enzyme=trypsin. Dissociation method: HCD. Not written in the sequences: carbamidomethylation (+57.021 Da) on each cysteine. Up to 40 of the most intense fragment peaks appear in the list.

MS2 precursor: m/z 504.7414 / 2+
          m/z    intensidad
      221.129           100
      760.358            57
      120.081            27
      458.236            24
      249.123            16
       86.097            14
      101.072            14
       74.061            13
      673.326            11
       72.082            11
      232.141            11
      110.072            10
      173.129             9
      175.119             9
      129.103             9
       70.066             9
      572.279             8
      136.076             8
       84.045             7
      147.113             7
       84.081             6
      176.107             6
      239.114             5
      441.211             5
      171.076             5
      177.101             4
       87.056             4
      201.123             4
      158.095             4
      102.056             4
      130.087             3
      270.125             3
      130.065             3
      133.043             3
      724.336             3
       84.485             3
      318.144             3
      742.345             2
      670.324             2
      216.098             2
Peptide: TFSTNPEGR
Chance of being right: 99%
Other possibilities: -
PTMs: none | Chemical formula: C42H65N13O16 | Calculated mass: 1007.4672 Da | Mass error: +1.0 ppm | Matched intensity: 70% | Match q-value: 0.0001 | Measured neutral mass: 1007.468 Da | Order not shown by the fragments: T1-F2, P6-E7
What each peak is: 221.129 = a2, 760.358 = y7, 120.081 = imm(F), 458.236 = y4, 249.123 = b2, 74.061 = a1, 673.326 = y6, 232.141 = y2, 175.119 = y1, 70.066 = imm(P), 572.279 = y5, 84.045 = imm(E-H2O), 441.211 = y4-NH3, 87.056 = imm(N), 158.095 = y1-NH3, 102.056 = imm(E), 318.144 = b3-H2O, 742.345 = y7-H2O, 216.098 = internal TN